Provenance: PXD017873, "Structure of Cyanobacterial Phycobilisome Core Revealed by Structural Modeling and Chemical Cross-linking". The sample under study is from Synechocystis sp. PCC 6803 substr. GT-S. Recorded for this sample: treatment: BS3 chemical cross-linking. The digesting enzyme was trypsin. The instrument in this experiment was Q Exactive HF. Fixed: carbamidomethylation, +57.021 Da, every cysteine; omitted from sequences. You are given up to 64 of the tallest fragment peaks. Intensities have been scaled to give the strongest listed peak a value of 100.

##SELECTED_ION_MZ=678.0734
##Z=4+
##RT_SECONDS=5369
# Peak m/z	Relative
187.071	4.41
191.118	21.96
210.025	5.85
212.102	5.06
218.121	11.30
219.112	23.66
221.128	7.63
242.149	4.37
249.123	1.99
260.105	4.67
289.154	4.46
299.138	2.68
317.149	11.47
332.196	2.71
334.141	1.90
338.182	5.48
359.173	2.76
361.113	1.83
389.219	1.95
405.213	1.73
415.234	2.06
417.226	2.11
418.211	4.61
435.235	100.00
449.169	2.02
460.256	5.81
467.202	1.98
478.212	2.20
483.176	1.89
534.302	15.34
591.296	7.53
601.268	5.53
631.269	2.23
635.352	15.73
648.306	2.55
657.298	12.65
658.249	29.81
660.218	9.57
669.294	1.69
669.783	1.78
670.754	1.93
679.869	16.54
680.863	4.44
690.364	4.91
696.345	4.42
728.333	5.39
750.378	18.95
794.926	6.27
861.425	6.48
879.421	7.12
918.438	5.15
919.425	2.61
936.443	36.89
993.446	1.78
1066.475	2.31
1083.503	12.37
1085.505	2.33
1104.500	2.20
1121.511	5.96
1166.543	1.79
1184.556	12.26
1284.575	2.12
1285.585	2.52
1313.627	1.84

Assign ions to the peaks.
y2 +YR at 338.182 | y3 +P at 435.235 | y3^2 at 218.121 | y4 +V at 534.302 | y5 +T at 635.352 | y6 +D at 750.378 | y7 +E at 879.421 | y8 +G at 936.443 | y9 +F at 1083.503 | y10 +T at 1184.556 | b2 +AF at 219.112 | b3 +I at 332.196 | b4 +G at 389.219 | b5 +A at 460.256 | b6 +M at 591.296 | b7 +V at 690.364 | b9 +NG at 861.425 | b11 +ME at 1121.511 | b12 +Y at 1284.575 | y3-H2O at 417.226 | y3-NH3 at 418.211 | y8-H2O at 918.438 | y9-NH3 at 1066.475 | y10-H2O at 1166.543 | a2 at 191.118 | internal GE at 187.071 | internal TF-CO at 221.128 | internal LQ at 242.149 | internal TF at 249.123 | internal GAM at 260.105 | internal FGE at 334.141 | internal GAMV at 359.173 | internal YLQ at 405.213 | internal FGED at 449.169 | b12 isotope at 1285.585

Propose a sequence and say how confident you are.
AFIGAMVNGMEYLQTFGEDTVPYR
Match confidence: 0.99

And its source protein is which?
Phycobiliprotein ApcE (apcE, Q55544), residues 833 to 856.

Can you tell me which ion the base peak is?
m/z 435.235 corresponds to y3, i.e. the last 3 residues (PYR), charge 1+.

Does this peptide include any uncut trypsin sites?
None.

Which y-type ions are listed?
y2, y3, y4, y5, y6, y7, y8, y9 and y10.